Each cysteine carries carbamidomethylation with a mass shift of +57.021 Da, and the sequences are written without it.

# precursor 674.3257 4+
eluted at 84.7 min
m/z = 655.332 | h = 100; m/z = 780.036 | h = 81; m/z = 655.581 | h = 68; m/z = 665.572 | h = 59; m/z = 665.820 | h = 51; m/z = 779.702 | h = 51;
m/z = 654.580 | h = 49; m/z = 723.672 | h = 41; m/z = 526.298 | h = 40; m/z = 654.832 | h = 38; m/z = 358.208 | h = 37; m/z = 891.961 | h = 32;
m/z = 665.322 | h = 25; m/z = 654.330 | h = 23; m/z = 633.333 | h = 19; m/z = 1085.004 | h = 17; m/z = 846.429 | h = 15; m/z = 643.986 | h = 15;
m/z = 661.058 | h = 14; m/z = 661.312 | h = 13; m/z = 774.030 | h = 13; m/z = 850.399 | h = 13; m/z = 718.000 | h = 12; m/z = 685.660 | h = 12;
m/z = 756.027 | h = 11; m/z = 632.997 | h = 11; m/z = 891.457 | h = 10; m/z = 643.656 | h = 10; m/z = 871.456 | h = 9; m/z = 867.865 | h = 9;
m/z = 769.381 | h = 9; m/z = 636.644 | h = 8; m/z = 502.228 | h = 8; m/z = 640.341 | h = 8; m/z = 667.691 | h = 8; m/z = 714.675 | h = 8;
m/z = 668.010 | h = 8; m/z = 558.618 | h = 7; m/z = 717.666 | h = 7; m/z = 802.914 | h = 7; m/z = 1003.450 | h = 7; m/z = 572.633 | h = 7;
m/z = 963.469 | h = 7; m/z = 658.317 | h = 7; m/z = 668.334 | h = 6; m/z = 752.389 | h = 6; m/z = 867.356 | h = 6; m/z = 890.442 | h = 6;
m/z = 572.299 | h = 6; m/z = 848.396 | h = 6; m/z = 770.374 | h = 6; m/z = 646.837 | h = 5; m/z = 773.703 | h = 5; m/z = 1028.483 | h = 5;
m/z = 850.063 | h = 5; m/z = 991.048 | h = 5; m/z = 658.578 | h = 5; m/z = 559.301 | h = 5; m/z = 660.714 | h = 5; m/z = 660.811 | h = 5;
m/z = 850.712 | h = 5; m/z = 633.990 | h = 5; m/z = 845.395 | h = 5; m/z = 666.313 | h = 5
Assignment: FQTLDRFRDIPNTSSM[+15.9949]ENPAPNK [fairly confident, 90%]
Chemical formula: C115H180N34O39S | Precursor error: -4.8 ppm | Backbone bonds with an ion: 10 of 22 | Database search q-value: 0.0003 | Residues the ladder does not order: F1-I10, P11-N12, S15-M16, P21-N22
Interpreted peaks:
ion	m/z
y(3) +PNK	358.208
y(5) +PA	526.298
y(6) +N	640.341
y(7) +E	769.381
y(9) +SM[+15.9949]	1003.450
y(9)²⁺	502.228
b(10)²⁺	646.837
b(12)²⁺ +PN	752.389
b(13)²⁺ +T	802.914
b(14)²⁺ +S	846.429
b(16)²⁺ +SM[+15.9949]	963.469
b(17)³⁺ +E	685.660
b(18)²⁺ +N	1085.004
b(18)³⁺	723.672
b(19)³⁺ +P	756.027
b(20)³⁺ +A	779.702
b(22)³⁺ +PN	850.063
b(20)³⁺ iso1	780.036
b(22)³⁺ iso1	850.399

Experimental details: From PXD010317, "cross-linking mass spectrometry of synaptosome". The sample is from Mus musculus. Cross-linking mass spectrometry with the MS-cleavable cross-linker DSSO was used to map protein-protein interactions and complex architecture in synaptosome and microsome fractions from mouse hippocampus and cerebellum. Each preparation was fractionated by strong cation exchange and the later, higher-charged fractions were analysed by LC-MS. Sample conditions: run type: fraction series; strain: C57BL/6; material: hippocampus; extract: synaptosome fraction; treatment: DSSO cross-linking; fraction: SCX fraction 18. Peptides were produced with trypsin as the protease. How were the spectra acquired? On LTQ Orbitrap Elite, using CID.